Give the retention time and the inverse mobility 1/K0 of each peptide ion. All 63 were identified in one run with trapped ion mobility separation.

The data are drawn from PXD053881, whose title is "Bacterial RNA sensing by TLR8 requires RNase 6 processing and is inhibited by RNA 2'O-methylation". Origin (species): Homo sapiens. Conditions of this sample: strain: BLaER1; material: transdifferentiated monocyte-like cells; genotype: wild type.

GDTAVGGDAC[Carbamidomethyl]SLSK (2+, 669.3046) RT 16.3 min; 1/K0 = 0.935
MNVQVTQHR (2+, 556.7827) RT 8.6 min; 1/K0 = 0.878
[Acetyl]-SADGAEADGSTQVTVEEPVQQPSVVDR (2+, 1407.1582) RT 61.8 min; 1/K0 = 1.361
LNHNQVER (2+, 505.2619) RT 7.0 min; 1/K0 = 0.841
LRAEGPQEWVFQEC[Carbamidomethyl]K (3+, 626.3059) RT 54.4 min; 1/K0 = 0.809
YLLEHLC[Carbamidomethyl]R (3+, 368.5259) RT 34.1 min; 1/K0 = 0.725
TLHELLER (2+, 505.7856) RT 23.2 min; 1/K0 = 0.846
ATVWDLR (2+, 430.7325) RT 44.9 min; 1/K0 = 0.771
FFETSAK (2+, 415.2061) RT 15.7 min; 1/K0 = 0.761
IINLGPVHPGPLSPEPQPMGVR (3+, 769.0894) RT 68.0 min; 1/K0 = 0.896
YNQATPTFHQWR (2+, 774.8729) RT 32.0 min; 1/K0 = 1.001
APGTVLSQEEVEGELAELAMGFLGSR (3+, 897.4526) RT 95.2 min; 1/K0 = 1.133
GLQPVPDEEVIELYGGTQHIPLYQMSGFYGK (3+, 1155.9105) RT 87.1 min; 1/K0 = 1.111
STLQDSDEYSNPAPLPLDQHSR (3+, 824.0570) RT 50.2 min; 1/K0 = 0.899
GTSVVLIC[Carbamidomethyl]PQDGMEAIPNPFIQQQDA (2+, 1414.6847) RT 91.1 min; 1/K0 = 1.456
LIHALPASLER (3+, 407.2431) RT 39.3 min; 1/K0 = 0.756
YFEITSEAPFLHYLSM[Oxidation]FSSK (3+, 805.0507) RT 89.6 min; 1/K0 = 0.924
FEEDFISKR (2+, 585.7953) RT 31.5 min; 1/K0 = 0.896
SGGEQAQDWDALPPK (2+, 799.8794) RT 43.6 min; 1/K0 = 1.011
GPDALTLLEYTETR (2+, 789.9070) RT 79.7 min; 1/K0 = 1.035
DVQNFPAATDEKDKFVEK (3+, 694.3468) RT 37.7 min; 1/K0 = 0.894
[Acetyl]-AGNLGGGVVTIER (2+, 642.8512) RT 46.0 min; 1/K0 = 0.985
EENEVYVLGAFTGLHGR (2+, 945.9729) RT 74.1 min; 1/K0 = 1.193
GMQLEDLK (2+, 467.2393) RT 33.9 min; 1/K0 = 0.813
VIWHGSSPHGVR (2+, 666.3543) RT 27.6 min; 1/K0 = 0.978
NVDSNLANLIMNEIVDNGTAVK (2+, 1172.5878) RT 92.8 min; 1/K0 = 1.275
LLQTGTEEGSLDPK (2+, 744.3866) RT 33.4 min; 1/K0 = 1.006
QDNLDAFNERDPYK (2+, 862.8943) RT 37.6 min; 1/K0 = 1.057
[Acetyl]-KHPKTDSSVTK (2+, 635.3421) RT 7.4 min; 1/K0 = 0.943
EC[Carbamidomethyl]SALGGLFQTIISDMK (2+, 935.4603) RT 95.0 min; 1/K0 = 1.147
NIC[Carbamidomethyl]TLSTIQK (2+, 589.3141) RT 30.7 min; 1/K0 = 0.892
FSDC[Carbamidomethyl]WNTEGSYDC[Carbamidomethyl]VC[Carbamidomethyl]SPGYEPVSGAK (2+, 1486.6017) RT 65.6 min; 1/K0 = 1.330
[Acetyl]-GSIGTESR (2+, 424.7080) RT 20.2 min; 1/K0 = 0.767
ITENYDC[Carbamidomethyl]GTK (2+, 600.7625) RT 10.0 min; 1/K0 = 0.880
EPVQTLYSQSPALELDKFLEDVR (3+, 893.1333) RT 89.2 min; 1/K0 = 1.009
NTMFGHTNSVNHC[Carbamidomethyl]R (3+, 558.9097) RT 8.2 min; 1/K0 = 0.821
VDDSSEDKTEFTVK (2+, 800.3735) RT 19.9 min; 1/K0 = 1.044
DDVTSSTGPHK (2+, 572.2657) RT 5.6 min; 1/K0 = 0.851
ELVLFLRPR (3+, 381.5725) RT 60.5 min; 1/K0 = 0.745
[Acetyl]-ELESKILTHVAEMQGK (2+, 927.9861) RT 92.0 min; 1/K0 = 1.161
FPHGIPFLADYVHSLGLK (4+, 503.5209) RT 85.6 min; 1/K0 = 0.797
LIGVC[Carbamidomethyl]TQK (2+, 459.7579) RT 17.3 min; 1/K0 = 0.796
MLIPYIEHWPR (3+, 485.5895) RT 73.7 min; 1/K0 = 0.807
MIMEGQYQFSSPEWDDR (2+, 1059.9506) RT 70.7 min; 1/K0 = 1.162
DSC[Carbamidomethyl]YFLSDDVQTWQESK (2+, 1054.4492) RT 73.1 min; 1/K0 = 1.184
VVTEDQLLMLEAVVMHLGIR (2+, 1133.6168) RT 95.1 min; 1/K0 = 1.367
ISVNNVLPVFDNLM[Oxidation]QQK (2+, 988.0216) RT 83.3 min; 1/K0 = 1.150
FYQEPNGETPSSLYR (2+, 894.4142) RT 45.1 min; 1/K0 = 1.056
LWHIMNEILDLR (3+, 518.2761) RT 84.8 min; 1/K0 = 0.791
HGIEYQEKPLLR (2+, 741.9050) RT 22.7 min; 1/K0 = 1.012
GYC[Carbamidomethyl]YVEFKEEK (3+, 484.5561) RT 31.1 min; 1/K0 = 0.782
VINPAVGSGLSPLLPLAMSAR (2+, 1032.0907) RT 87.2 min; 1/K0 = 1.175
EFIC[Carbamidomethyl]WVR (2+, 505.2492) RT 60.4 min; 1/K0 = 0.830
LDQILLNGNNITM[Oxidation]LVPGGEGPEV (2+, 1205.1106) RT 91.0 min; 1/K0 = 1.287
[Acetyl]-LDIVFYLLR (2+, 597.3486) RT 95.5 min; 1/K0 = 0.934
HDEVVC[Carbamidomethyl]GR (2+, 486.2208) RT 4.5 min; 1/K0 = 0.799
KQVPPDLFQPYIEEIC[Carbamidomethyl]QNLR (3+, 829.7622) RT 87.0 min; 1/K0 = 0.939
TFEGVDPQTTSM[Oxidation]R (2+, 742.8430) RT 26.3 min; 1/K0 = 0.979
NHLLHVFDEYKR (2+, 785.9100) RT 33.8 min; 1/K0 = 1.056
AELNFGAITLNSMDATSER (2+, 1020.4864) RT 79.4 min; 1/K0 = 1.174
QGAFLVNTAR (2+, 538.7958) RT 31.1 min; 1/K0 = 0.859
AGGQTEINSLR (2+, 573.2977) RT 17.8 min; 1/K0 = 0.879
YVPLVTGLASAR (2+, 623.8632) RT 61.3 min; 1/K0 = 0.914